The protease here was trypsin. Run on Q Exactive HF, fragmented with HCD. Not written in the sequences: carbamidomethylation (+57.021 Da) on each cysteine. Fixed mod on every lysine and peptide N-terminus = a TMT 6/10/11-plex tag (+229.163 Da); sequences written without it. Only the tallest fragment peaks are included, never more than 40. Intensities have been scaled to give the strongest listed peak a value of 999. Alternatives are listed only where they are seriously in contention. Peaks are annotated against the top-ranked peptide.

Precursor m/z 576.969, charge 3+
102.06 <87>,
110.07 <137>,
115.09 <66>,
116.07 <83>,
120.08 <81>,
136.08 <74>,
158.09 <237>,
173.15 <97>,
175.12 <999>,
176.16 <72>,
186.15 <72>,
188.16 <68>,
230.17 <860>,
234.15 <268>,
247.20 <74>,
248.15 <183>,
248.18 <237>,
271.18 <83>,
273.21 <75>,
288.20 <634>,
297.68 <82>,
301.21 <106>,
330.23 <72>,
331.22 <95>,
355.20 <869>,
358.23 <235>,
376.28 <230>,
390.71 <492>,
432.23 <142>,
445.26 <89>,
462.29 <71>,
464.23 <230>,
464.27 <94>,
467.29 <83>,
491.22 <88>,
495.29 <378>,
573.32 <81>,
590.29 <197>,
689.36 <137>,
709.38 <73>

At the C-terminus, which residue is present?
Arginine, i.e. R.

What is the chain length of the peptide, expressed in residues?
Residue count: 13.

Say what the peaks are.
175.12 y1 +R | 491.22 y4 +SND | 590.29 y5 +V | 689.36 y6 +V | 358.23 b1 +Q | 495.29 b2 +H | 248.15 b2 2+ | 297.68 b3 2+ +V | 709.38 b4 +D | 355.20 b4 2+ | 390.71 b5 2+ +A | 464.23 b6 2+ +M(ox) | 158.09 y1-NH3 | 330.23 a1 | 467.29 a2 | 110.07 immonium H | 230.17 tag ion

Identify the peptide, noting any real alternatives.
QHVDAM(ox)IVVSNDR
ID confidence: very strong
Other possibilities: nothing close

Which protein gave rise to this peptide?
Cell division protein FtsZ (EHUX00137_LOCUS16087, A0A7S3S8D5), residues 201 to 213; number of other genes with the same peptide: 1.

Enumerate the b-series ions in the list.
b1, b2, b3, b4, b5 and b6.

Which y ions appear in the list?
y1, y4, y5 and y6.